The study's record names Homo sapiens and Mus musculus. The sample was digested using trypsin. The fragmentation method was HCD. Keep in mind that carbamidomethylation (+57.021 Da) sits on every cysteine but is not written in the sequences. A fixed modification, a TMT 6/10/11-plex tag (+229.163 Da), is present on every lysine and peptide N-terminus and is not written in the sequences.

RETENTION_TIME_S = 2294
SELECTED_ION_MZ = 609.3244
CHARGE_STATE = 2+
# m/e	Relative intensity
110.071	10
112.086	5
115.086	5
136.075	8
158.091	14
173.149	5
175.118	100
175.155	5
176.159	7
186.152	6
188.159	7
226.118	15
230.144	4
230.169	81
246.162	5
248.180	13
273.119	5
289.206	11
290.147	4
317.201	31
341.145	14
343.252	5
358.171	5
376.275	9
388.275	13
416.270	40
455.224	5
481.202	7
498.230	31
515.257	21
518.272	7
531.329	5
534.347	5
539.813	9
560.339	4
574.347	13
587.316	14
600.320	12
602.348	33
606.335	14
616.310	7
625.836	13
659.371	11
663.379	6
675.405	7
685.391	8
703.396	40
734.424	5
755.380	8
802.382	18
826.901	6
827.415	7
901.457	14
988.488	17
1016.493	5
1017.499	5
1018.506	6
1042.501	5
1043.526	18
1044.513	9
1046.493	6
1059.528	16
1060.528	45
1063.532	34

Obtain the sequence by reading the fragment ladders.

Taking the precursor at m/z 609.3244 with its charge of 2+, we get a neutral mass of 1216.634 Da.

y series, read from the C-terminus, beginning at water plus a proton (19.018):
y1 175.118: +156.100 = R
y2 290.147: +115.029 = D
y4 515.257: +225.110 = a gap that fits P + Q (order open)
y5 616.310: +101.053 = T
y6 802.382: +186.072 = W
y7 901.457: +99.075 = V
Last y -> MH+ (whole peptide): 316.18 = S with the terminal +229.16

b ions, from the N-terminus, starting at a proton (1.007):
b1 317.201: +316.194 = S with the terminal +229.16
b2 416.270: +99.069 = V
b3 602.348: +186.078 = W
b4 703.396: +101.048 = T
b 1043.526: +340.130 = an unread stretch
Final b -> MH+ less water: 156.10 = R

These singly charged ions give only part of the sequence: SVWT[gap 225.110]DR.

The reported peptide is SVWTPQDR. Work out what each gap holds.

- PQ: calculated 225.111, observed 225.110
Its calculated mass is 1216.640 Da, and the precursor gives 1216.634.

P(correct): 99%
Peak assignments: {"175.118": "y1 +R", "290.147": "y2 +D", "515.257": "y4 +PQ", "616.310": "y5 +T", "802.382": "y6 +W", "901.457": "y7 +V", "317.201": "b1 +S", "416.270": "b2 +V", "602.348": "b3 +W", "703.396": "b4 +T", "1043.526": "b7 +PQD", "158.091": "y1-NH3", "273.119": "y2-NH3", "498.230": "y4-NH3", "685.391": "b4-H2O", "289.206": "a1", "388.275": "a2", "675.405": "a4", "600.320": "prec-H2O++", "226.118": "int PQ", "341.145": "int PQD", "112.086": "imm(R-NH3)", "230.169": "cleaved tag"}